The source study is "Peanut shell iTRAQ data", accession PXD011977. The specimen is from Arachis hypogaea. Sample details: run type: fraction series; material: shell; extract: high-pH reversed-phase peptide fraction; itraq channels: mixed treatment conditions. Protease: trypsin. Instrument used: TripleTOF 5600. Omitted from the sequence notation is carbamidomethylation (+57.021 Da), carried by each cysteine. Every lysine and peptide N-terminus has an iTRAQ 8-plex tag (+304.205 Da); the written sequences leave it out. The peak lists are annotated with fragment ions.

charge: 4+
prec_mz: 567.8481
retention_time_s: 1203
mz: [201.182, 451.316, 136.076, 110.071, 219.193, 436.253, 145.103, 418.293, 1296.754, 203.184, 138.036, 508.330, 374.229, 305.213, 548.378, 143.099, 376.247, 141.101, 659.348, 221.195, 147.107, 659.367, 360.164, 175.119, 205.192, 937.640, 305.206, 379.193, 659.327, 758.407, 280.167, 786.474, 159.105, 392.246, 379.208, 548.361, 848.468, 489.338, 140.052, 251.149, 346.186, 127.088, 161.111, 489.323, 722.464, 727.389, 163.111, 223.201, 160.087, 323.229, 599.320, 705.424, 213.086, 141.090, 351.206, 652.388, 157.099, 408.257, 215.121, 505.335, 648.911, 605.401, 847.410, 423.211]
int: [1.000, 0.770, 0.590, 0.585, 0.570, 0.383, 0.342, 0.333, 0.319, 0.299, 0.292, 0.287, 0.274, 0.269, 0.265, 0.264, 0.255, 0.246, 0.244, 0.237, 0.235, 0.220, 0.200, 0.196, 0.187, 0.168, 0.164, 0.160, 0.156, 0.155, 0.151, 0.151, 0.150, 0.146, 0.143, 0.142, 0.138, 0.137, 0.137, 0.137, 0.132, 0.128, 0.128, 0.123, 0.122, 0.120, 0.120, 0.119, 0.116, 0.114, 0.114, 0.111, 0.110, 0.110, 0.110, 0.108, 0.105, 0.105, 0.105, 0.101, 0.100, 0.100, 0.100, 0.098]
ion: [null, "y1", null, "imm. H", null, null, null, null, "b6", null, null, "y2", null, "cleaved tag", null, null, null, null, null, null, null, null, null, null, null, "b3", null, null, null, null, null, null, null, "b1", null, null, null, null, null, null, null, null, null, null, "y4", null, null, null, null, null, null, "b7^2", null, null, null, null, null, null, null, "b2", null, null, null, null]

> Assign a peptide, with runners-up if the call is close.
SLKPFDLHTIGK [99%]

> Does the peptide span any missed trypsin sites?
Count: 0.

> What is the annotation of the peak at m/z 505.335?
Peak at m/z 505.335, assigned b2: the first 2 residues (SL), charge 1+.

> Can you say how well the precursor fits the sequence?
Computed m/z 567.8515, giving -6.0 ppm error.

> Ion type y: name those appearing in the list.
y1, y2 and y4.